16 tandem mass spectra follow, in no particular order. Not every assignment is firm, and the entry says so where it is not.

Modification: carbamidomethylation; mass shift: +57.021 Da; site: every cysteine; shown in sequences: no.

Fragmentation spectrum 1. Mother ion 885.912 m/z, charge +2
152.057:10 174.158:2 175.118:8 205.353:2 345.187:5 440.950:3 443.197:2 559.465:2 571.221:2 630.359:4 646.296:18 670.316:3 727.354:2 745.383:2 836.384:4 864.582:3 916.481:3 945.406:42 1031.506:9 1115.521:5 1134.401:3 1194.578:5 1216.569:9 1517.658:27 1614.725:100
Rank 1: VGPPGM[Oxidation]TGLP[Oxidation]GEP[Oxidation]GMP[Oxidation]GR
Posterior probability: 20%
Close rivals: VGPP[Oxidation]GMTGLP[Oxidation]GEP[Oxidation]GMP[Oxidation]GR 20%; VGPPGM[Oxidation]TGLP[Oxidation]GEPGM[Oxidation]P[Oxidation]GR 15%; VGPP[Oxidation]GMTGLP[Oxidation]GEPGM[Oxidation]P[Oxidation]GR 15%
Matched peaks (best match): y1 175.118 | y3 345.187 | y6 646.296 | y9 945.406 | y11 1115.521 | y12 1216.569 | y15 1517.658 | y16 1614.725 | y17++ 836.384

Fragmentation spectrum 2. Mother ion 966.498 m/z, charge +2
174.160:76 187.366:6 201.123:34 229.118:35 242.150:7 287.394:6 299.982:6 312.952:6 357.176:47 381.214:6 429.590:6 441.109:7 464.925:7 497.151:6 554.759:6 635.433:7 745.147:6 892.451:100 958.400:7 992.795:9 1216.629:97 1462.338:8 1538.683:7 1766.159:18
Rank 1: DLQLGSTPVQPQSAQFSK picked at isotope +1
Posterior probability: 90%
From protein: Protein PAT1 homolog 1 (patr-1, Q20374); Order not fixed by the main ion series: D1-L2, L4-T7, P8-Q10, P11-Q15, F16-K18
Matched peaks: y3 381.214 | y8 892.451 | y11 1216.629 | b2 229.118 | b3 357.176 | a2 201.123 | int. LQ 242.150

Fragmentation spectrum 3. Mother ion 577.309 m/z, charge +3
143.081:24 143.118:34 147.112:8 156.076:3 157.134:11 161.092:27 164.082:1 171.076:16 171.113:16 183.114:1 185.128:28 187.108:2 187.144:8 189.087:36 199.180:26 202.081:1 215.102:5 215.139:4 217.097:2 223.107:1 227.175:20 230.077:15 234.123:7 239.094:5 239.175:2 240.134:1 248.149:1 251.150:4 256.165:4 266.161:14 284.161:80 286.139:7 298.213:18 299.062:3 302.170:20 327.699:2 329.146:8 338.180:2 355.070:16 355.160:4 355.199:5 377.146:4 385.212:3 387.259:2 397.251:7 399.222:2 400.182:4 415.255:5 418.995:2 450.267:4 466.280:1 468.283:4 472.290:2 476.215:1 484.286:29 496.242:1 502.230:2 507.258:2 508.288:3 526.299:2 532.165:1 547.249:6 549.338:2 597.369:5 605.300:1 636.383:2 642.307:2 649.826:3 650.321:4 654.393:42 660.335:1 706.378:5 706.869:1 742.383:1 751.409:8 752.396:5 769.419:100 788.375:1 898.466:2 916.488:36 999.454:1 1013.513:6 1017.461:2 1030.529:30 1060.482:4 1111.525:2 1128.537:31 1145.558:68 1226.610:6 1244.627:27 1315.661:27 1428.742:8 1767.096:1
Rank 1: STILAVDNFN[Deamidated]GISLHK
Posterior probability: 99%
From protein: RRM domain-containing protein (rbmx-2, Q18318); Order not fixed by the main ion series: S1-T2, L14-H15
Matched peaks: y1 147.112 | y3 397.251 | y4 484.286 | y5 597.369 | y6 654.393 | y6++ 327.699 | y7 769.419 | y7++ 385.212 | y8 916.488 | y9 1030.529 | y10 1145.558 | y11 1244.627 | y12 1315.661 | y13 1428.742 | b2 189.087 | b3 302.170 | b4 415.255 | y2-H2O 266.161 | y4-H2O 466.280 | y6-H2O 636.383 | y7-H2O 751.409 | y7-NH3 752.396 | y9-NH3++ 507.258 | y10-NH3 1128.537 | y11-H2O 1226.610 | y12-NH3++ 649.826 | b2-H2O 171.076 | b3-H2O 284.161 | b5-H2O 468.283 | a2 161.092 | a4 387.259 | int. AV-CO 143.118 | int. LA-CO 157.134 | int. AV 171.113 | int. LA 185.128 | int. VD-CO 187.108 | int. TI-CO 187.144 | int. IL-CO 199.180 | int. DN-CO 202.081 | int. VD 215.102 | int. TI 215.139 | int. IL 227.175 | int. DN 230.077 | int. LH 251.150 | int. AVD 286.139 | int. ILA 298.213 | int. VDN 329.146 | int. SLH 338.180 | int. DNF 377.146 | int. LAVD 399.222 | int. AVDN 400.182 | int. VDNF 476.215

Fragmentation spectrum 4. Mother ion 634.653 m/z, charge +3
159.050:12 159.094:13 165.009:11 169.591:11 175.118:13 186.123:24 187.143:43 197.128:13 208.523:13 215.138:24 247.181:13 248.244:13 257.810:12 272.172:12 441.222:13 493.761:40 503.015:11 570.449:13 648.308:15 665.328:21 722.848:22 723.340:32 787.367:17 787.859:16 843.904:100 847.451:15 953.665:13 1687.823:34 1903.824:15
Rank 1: LTLEDLDDSWDRGIPR picked at isotope +1
Posterior probability: 90%
From protein: Pre-mRNA-splicing factor 8 homolog (prp-8, P34369); Order not fixed by the main ion series: L1-T2, L6-D8, S9-I14
Matched peaks: y1 175.118 | y2 272.172 | y8++ 493.761 | y11++ 665.328 | y12++ 722.848 | y13++ 787.367 | y14++ 843.904 | b2 215.138 | b2-H2O 197.128 | a2 187.143 | Imm-W 159.094

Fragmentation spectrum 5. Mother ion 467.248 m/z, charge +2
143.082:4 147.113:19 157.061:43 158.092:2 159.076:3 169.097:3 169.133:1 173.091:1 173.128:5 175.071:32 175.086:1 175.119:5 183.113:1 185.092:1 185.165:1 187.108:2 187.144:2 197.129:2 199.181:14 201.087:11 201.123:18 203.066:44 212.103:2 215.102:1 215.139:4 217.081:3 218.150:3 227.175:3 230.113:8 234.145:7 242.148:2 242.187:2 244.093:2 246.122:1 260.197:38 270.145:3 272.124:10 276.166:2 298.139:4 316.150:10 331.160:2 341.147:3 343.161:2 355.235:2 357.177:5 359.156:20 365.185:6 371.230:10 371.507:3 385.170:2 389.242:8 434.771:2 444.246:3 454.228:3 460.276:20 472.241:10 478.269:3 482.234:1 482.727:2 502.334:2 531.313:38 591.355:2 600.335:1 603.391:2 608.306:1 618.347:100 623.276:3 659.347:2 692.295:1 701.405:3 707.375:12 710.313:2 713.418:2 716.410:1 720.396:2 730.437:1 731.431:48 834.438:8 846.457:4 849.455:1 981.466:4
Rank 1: SDLSAAQ[Deamidated]LK
Posterior probability: 99%
From protein: AMPK1_CBM domain-containing protein (CELE_F46H5.7, H2L049); Order not fixed by the main ion series: none
Matched peaks: y1 147.113 | y2 260.197 | y3 389.242 | y4 460.276 | y5 531.313 | y6 618.347 | y7 731.431 | y8 846.457 | b2 203.066 | b3 316.150 | y2-H2O 242.187 | y3-H2O 371.230 | y6-H2O 600.335 | y7-H2O 713.418 | b3-H2O 298.139 | b4-H2O 385.170 | a2 175.071 | int. AA 143.082 | int. SA 159.076 | int. AQ[Deamidated]-CO 173.091 | int. LS-CO 173.128 | int. LS-H2O 183.113 | int. AQ[Deamidated] 201.087 | int. LS 201.123 | int. SAA-H2O 212.103 | int. SAA 230.113 | int. AAQ[Deamidated] 272.124 | int. SAAQ[Deamidated] 359.156

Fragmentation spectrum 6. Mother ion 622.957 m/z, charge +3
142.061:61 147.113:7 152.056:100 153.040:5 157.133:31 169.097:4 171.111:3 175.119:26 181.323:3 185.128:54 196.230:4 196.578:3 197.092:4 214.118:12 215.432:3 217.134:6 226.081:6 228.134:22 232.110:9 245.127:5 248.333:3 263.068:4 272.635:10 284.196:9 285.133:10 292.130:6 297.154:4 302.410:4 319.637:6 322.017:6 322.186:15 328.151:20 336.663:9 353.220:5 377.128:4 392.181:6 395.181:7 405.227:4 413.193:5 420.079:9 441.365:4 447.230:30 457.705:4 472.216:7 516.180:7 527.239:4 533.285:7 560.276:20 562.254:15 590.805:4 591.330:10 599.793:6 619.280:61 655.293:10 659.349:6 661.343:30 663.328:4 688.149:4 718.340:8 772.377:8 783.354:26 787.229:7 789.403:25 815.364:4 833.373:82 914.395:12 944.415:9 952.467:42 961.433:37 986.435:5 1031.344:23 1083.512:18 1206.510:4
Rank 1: HFQNQQMYQQQMVR picked at isotope +1
Posterior probability: 99%
From protein: Mediator of RNA polymerase II transcription subunit 13 (let-19, Q93442); Order not fixed by the main ion series: H1-F2, M12-V13
Matched peaks: y1 175.119 | y3 405.227 | y4 533.285 | y5 661.343 | y6 789.403 | y7 952.467 | y8 1083.512 | b2 285.133 | b3 413.193 | b4 527.239 | b5 655.293 | b5++ 328.151 | b6 783.354 | b6++ 392.181 | b7 914.395 | b7++ 457.705 | y6-NH3 772.377 | b3-H2O 395.181 | b5-NH3++ 319.637

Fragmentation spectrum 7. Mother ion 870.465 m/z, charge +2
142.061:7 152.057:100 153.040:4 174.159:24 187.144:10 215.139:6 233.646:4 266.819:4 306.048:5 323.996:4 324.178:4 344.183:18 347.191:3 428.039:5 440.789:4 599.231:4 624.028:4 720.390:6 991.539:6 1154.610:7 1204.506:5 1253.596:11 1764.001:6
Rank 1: TIEIQYTGLASNSTLK picked at isotope +1
Posterior probability: 90%
From protein: tRNA-splicing endonuclease subunit Sen54 N-terminal domain-containing protein (tsen-54, Q9TXV5); Order not fixed by the main ion series: T1-I2, I4-Q5, T7-L9, A10-K16
Matched peaks: y7 720.390 | y10 991.539 | y11 1154.610 | b2 215.139 | b3 344.183 | a2 187.144

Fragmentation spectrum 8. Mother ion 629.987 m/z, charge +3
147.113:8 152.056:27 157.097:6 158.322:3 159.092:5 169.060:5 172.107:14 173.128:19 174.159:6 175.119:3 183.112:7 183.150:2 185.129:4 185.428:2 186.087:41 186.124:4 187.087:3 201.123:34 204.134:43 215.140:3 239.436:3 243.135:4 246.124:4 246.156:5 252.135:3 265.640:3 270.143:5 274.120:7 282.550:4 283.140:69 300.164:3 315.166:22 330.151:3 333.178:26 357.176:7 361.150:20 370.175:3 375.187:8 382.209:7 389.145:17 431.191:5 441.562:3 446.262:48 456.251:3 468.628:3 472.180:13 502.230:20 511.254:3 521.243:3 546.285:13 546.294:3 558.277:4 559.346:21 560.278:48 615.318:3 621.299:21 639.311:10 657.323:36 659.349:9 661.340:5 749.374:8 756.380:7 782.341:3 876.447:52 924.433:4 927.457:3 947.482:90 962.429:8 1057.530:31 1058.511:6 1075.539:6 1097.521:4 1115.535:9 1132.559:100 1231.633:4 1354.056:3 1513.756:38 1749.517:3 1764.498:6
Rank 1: ISSSPGQVGQAN[Ammonia-loss]GYILEGK
Posterior probability: 70%
Matched peaks: y1 147.113 | y2 204.134 | y3 333.178 | y4 446.262 | y5 559.346 | y8 876.447 | y9 947.482 | y10 1075.539 | y11 1132.559 | y12 1231.633 | y15 1513.756 | b2 201.123 | b4 375.187 | b7 657.323 | b8 756.380 | y2-H2O 186.124 | y3-H2O 315.166 | y10-H2O 1057.530 | y10-NH3 1058.511 | y11-NH3 1115.535 | y11-NH3++ 558.277 | b2-H2O 183.112 | b3-H2O 270.143 | b4-H2O 357.176 | b6-H2O 511.254 | b7-H2O 639.311 | b10-NH3 924.433 | a2 173.128 | int. VG 157.097 | int. AN[Ammonia-loss] 169.060 | int. GQ 186.087 | int. LE-CO 215.140 | int. LE 243.135 | int. PGQ 283.140 | int. PGQV 382.209 | int. AN[Ammonia-loss]GY 389.145 | int. N[Ammonia-loss]GYI 431.191

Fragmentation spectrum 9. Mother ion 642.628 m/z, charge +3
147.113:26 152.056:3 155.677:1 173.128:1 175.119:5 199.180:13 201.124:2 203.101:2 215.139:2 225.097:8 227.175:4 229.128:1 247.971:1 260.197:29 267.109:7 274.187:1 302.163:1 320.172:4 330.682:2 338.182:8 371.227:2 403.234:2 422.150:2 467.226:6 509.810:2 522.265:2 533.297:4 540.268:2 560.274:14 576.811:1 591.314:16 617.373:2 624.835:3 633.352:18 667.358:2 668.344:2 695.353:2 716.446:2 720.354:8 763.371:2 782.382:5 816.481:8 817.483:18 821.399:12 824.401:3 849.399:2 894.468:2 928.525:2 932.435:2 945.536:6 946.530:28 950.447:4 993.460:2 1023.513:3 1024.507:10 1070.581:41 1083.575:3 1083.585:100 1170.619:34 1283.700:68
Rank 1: LLESSDDSQETESTEVR picked at isotope +1
Posterior probability: 90%
From protein: ATP-dependent RNA helicase (CELE_F55F8.2, P91340); Order not fixed by the main ion series: E3-Q9, S13-T14
Matched peaks: y1 175.119 | y2 274.187 | y3 403.234 | y5 591.314 | y6 720.354 | y7 821.399 | y8 950.447 | b2 227.175 | y8-H2O 932.435 | a2 199.180

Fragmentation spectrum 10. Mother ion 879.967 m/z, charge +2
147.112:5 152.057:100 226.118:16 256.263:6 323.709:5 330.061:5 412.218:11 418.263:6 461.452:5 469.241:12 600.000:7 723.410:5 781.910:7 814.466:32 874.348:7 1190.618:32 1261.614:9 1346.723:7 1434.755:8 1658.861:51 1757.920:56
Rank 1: VPQSGVSTSTPAIDLSAK picked at isotope +1
Posterior probability: 90%
From protein: GATOR2 complex protein MIO zinc-ribbon like domain-containing protein (CELE_F39C12.1, O61201); Order not fixed by the main ion series: P2-S4, S7-T10, P11-D14, L15-A17
Matched peaks: y1 147.112 | y4 418.263 | y8 814.466 | y12 1190.618 | y14 1346.723 | y17 1658.861 | b4 412.218 | b5 469.241 | parent 1757.920

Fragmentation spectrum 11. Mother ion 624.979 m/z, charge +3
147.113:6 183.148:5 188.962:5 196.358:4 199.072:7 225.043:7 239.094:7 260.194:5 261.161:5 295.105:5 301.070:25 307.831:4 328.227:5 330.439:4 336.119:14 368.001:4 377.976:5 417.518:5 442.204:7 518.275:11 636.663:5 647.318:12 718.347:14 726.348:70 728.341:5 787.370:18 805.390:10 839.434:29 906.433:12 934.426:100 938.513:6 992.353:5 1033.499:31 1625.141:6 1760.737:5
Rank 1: RVFDEASEVLGYDMLK picked at isotope +1
Posterior probability: 99%
From protein: [acyl-carrier-protein] S-malonyltransferase (mcat-1, Q8ITY6); Order not fixed by the main ion series: R1-D4, G11-M14
Matched peaks: y1 147.113 | y2 260.194 | y6 726.348 | y7 839.434 | y8 938.513 | b4 518.275 | b5 647.318 | b6 718.347 | b7 805.390 | b8 934.426 | b9 1033.499 | b7-H2O 787.370 | a8 906.433 | int. GYD 336.119

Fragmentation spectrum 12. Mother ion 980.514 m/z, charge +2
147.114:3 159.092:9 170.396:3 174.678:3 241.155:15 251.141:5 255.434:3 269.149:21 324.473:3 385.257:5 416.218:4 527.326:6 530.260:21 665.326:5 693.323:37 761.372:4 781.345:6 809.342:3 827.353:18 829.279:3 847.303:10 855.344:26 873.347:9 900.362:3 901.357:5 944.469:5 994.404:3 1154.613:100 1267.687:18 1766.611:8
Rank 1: [Delta:H(2)C(2)]-ELFNYLPLSNTDAAPIR
Posterior probability: 90%
From protein: Propionyl-CoA carboxylase beta chain, mitochondrial (pccb-1, Q20676); Order not fixed by the main ion series: E1-L2, P7-L8, S9-D12, P15-R17
Matched peaks: y3 385.257 | y5 527.326 | y9 944.469 | y11 1154.613 | y12 1267.687 | b2 269.149 | b3 416.218 | b4 530.260 | b5 693.323 | b2-H2O 251.141 | a2 241.155 | a5 665.326

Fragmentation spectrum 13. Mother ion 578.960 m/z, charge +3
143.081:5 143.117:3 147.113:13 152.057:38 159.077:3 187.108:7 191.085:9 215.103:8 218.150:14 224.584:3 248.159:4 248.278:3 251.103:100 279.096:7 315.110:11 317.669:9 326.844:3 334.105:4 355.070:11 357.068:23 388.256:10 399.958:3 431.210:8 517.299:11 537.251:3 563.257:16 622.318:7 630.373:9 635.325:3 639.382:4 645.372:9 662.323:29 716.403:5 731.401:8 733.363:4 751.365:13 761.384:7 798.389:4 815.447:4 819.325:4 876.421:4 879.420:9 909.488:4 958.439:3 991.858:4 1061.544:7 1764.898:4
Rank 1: N[Ammonia-loss]GVTHAVVDNDLEGIAK
Posterior probability: 70%
Matched peaks: y1 147.113 | y2 218.150 | y4 388.256 | y5 517.299 | y6 630.373 | b6 563.257 | b7 662.323 | b8 761.384 | b9 876.421

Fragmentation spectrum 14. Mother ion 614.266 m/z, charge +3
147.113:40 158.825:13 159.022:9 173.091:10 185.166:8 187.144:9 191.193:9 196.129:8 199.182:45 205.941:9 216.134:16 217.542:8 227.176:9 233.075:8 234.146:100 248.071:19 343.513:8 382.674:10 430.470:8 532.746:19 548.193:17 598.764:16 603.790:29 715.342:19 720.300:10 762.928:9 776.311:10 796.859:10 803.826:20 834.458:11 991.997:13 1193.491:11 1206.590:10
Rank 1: SCYHLDERDDSLDSK picked at isotope +1
Posterior probability: 90%
From protein: histone acetyltransferase (pcaf-1, Q9N3S7); Order not fixed by the main ion series: S1-C2, L5-D6, E7-D13
Matched peaks: y1 147.113 | y2 234.146 | y9++ 532.746 | y12++ 715.342 | y13++ 796.859 | b2 248.071 | b4 548.193 | b6 776.311 | b13++ 803.826 | y2-H2O 216.134

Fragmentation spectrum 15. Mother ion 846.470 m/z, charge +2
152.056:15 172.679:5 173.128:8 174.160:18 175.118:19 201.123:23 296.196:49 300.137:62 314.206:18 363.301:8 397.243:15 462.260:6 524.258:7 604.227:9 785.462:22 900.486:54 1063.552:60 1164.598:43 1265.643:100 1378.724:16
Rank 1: ISILTTYN[Deamidated]GQAQLIR
Posterior probability: 98%
From protein: Intron-binding protein aquarius (emb-4, Q9U1Q7); Order not fixed by the main ion series: I1-S2, G9-I14
Matched peaks: y1 175.118 | y7 785.462 | y8 900.486 | y9 1063.552 | y10 1164.598 | y11 1265.643 | y12 1378.724 | b2 201.123 | b3 314.206 | b3-H2O 296.196 | a2 173.128

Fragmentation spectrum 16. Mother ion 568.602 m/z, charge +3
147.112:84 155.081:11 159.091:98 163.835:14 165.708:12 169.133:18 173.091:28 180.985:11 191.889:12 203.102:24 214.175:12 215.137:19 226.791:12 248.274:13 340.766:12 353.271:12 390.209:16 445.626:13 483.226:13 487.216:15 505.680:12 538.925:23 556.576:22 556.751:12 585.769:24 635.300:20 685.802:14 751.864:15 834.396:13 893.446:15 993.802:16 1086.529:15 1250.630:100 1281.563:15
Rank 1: AEHDLRENYNAGWK picked at isotope +1
Posterior probability: 55%
Matched peaks: y1 147.112 | y3 390.209 | y10 1250.630 | y12++ 751.864 | b8++ 483.226 | b12++ 685.802 | a2 173.091 | Imm-W 159.091

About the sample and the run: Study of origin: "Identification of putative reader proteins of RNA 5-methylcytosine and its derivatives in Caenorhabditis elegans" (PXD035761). Sample from Caenorhabditis elegans. RNA pulldown study to find proteins that read 5-methylcytosine (m5C) and its oxidised derivatives (hm5C, hm5Cm, f5C) in C. elegans. Biotinylated RNA baits carrying modified cytosines in single-strand, double-strand and loop contexts were incubated with whole-worm lysates from gravid adults, with beads-only and unmodified-C baits as controls, in biological triplicate. Cleavage enzyme: trypsin. The instrument in this experiment was Q Exactive. The peak lists were processed by MaxQuant, which moves fragments of known charge to their 1+ m/z.